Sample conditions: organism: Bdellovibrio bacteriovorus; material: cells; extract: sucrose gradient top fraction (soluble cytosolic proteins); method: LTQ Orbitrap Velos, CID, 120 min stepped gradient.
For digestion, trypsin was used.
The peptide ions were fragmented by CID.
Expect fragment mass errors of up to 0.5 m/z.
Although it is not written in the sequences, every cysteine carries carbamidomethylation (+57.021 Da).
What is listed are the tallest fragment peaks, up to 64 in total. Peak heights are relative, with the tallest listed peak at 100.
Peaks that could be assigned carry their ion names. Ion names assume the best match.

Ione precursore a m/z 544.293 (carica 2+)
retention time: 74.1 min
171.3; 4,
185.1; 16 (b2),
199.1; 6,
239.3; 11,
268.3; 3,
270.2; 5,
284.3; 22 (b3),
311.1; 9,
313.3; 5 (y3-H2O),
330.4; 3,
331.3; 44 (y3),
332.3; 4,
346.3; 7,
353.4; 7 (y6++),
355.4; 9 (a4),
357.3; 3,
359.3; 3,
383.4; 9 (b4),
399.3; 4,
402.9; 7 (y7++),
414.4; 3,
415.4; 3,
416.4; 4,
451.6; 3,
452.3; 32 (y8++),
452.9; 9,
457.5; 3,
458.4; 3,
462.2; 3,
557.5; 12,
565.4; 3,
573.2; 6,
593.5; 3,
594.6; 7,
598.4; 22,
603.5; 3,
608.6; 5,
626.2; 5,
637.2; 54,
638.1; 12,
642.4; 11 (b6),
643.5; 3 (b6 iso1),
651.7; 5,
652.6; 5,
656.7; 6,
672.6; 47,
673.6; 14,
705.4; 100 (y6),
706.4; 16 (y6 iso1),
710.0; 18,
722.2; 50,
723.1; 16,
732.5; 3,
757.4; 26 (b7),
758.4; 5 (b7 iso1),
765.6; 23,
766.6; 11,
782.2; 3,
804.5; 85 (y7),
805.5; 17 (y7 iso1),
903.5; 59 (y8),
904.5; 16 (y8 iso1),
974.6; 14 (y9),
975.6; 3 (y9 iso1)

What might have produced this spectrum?
- IAVVCVDPSK | 0.99

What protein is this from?
Fused isobutyryl-CoA mutase (icmF, Q6MLZ8, Bdellovibrio bacteriovorus), residues 230 to 239.